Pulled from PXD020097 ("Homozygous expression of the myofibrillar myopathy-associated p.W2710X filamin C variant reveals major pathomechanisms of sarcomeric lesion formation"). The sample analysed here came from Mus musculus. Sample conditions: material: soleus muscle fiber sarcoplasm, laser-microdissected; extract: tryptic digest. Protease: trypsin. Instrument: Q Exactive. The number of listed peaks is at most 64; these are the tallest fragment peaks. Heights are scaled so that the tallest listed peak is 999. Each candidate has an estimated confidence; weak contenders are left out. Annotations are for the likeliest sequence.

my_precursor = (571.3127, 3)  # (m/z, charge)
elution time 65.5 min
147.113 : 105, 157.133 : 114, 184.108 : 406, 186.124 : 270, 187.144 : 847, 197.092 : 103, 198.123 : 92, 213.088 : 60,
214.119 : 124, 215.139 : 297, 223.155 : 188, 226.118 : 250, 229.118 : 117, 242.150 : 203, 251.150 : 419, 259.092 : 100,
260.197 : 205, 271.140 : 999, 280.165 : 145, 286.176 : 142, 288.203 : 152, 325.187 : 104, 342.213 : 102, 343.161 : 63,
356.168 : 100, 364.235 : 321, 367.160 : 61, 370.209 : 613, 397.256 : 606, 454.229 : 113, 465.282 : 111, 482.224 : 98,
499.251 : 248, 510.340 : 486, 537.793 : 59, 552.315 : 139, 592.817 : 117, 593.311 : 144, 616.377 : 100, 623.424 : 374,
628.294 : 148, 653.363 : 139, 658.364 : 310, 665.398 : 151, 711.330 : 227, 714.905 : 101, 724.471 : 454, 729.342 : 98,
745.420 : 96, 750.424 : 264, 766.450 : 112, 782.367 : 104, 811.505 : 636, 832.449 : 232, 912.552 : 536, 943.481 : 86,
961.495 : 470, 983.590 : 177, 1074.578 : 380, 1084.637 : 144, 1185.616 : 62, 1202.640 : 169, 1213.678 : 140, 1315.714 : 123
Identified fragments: 147.113 = y1, 260.197 = y2, 397.256 = y3, 510.340 = y4, 623.424 = y5, 724.471 = y6, 811.505 = y7, 912.552 = y8, 983.590 = y9, 1084.637 = y10, 1213.678 = y11, 271.140 = b2, 370.209 = b3, 499.251 = b4, 628.294 = b5, 729.342 = b6, 482.224 = b4-NH3, 711.330 = b6-H2O, 782.367 = b7-H2O, 342.213 = a3, 186.124 = int NV-CO, 187.144 = int TI-CO, 214.119 = int NV, 215.139 = int TI, 223.155 = int LH-CO, 229.118 = int VE, 251.150 = int LH, 259.092 = int EE, 343.161 = int NVE, 364.235 = int ILH, 465.282 = int TILH
First choice: (cam)-VNVEETATSTILHIK
Confidence: moderate